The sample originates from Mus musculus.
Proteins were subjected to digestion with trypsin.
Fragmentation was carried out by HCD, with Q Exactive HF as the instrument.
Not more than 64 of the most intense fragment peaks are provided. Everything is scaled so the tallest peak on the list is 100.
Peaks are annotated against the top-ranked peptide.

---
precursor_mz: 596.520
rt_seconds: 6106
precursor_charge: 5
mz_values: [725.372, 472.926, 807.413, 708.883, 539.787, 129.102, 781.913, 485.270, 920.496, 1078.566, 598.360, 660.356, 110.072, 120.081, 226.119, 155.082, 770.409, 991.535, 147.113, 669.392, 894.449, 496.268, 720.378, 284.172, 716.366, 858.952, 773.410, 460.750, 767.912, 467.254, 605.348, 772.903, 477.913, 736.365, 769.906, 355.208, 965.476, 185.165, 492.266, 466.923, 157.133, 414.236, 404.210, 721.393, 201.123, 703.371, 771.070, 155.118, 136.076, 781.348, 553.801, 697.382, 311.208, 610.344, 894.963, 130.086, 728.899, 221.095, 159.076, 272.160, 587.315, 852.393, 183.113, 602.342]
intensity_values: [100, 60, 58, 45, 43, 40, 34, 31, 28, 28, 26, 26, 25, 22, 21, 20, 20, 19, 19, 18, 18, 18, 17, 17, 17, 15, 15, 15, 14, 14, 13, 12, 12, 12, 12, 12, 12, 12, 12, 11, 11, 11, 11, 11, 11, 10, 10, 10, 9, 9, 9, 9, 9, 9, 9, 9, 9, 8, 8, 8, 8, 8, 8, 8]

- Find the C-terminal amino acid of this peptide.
  Lysine, K.

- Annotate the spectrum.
  725.372,b15++
472.926,y14+++
807.413,y7
708.883,y14++
539.787,y10++
129.102,y1-H2O
781.913,b16++
485.270,b11++
920.496,y8
1078.566,y10
660.356,y13++
110.072,immonium H
226.119,internal-PGA
155.082,internal-PG
991.535,y9
147.113,y1
496.268,y9++
720.378,y6
284.172,y2
716.366,b15-H2O++
858.952,b18++
773.410,b16-H2O++ 13C
460.750,y8++
605.348,y5
772.903,b16-H2O++
355.208,y3
492.266,y4
404.210,y7++
201.123,internal-LS
553.801,b12++
610.344,b13++
130.086,y1-NH3
159.076,internal-AS
272.160,internal-LAS
183.113,internal-LS-H2O

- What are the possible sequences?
  KIADALASAAGHLDDLPGALSALSDLHAHK
Posterior probability: 99%
Alternatives: none found

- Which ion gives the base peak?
  m/z 725.372 is identified as b15++, representing the first 15 residues (KIADALASAAGHLDD), charge 2+.